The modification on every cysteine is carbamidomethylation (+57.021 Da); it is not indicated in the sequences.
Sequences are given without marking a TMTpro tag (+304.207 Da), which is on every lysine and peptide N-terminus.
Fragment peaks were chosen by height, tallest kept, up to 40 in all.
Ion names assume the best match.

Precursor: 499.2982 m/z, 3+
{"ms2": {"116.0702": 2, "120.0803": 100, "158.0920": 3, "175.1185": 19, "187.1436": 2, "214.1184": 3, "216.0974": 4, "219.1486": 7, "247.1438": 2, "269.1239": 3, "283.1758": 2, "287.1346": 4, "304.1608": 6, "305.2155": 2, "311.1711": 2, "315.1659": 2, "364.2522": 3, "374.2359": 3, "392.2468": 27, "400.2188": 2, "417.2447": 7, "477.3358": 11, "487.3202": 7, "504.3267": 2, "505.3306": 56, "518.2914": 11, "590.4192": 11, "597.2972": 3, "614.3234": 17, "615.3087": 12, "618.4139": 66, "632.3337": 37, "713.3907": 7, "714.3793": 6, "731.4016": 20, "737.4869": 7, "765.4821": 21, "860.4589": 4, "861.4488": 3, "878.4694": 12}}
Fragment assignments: 175.1185 (y1+), 304.1608 (y2+), 417.2447 (y3+), 518.2914 (y4+), 632.3337 (y5+), 731.4016 (y6+), 878.4694 (y7+), 392.2468 (b1+), 505.3306 (b2+), 618.4139 (b3+), 765.4821 (b4+), 158.0920 (y1-NH3+), 287.1346 (y2-NH3+), 400.2188 (y3-NH3+), 614.3234 (y5-H2O+), 615.3087 (y5-NH3+), 713.3907 (y6-H2O+), 714.3793 (y6-NH3+), 860.4589 (y7-H2O+), 861.4488 (y7-NH3+), 487.3202 (b2-H2O+), 364.2522 (a1+), 477.3358 (a2+), 590.4192 (a3+), 737.4869 (a4+), 214.1184 (internal-VN), 216.0974 (internal-NT), 219.1486 (internal-FV-CO), 247.1438 (internal-FV), 315.1659 (internal-VNT), 120.0803 (F immonium), 305.2155 (whole tag)
Best match: SLLFVNTLER (prob. 99%)
PTMs: only the fixed ones
Mass error: -0.2 ppm
Matched intensity: 96%
From protein: Probable ATP-dependent RNA helicase DDX56 (DDX56, Q9NY93)
Protein positions: 261-270
Protein's organism: Homo sapiens
Order not shown by the fragments: none

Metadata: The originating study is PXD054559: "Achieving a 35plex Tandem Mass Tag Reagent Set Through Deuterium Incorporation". Source organism: Homo sapiens. Digest: trypsin. Dissociation method: HCD.